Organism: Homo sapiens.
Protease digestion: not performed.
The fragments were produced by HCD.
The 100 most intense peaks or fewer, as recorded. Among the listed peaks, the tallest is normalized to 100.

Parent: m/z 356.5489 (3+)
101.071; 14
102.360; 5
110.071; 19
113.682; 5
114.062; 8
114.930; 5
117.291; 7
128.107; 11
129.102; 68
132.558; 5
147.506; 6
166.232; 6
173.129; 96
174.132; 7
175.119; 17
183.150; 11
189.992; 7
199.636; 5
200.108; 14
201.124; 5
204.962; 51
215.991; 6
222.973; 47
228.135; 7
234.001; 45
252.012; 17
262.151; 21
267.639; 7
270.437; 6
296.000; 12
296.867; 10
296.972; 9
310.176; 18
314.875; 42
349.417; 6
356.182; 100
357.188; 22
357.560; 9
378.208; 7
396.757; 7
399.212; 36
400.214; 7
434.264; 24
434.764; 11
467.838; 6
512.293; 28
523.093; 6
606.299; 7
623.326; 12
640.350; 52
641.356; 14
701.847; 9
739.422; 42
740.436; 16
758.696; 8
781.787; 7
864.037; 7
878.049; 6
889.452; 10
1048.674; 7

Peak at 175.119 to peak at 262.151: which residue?
The gap comes to 87.032. The residue that fits is serine (S), residue mass 87.032.

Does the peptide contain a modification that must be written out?
The answer is no.

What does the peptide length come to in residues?
Peptide length = 9 residues.

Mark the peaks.
y1 +R: 175.119
y2 +S: 262.151
y3 +H: 399.212
y3^2: 200.108
y4 +I: 512.293
y5 +Q: 640.350
y6 +V: 739.422
y7^2 +K: 434.264
b2 +TV: 201.124
y5-17: 623.326
a2: 173.129
imm Q: 101.071
imm H: 110.071
a2 isotope: 174.132
y3 isotope: 400.214
y7^2 isotope: 434.764
y5 isotope: 641.356

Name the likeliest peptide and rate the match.
TVKVQIHSR (prob. 0.99)

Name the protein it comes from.
Ubiquitin carboxyl-terminal hydrolase 33 (USP33, Q8TEY7), residues 399 to 407.

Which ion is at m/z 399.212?
The peak at m/z 399.212 comes from y3, that is, the last 3 residues (HSR), charge 1+.

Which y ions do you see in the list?
y1, y2, y3, y4, y5, y6 and y7.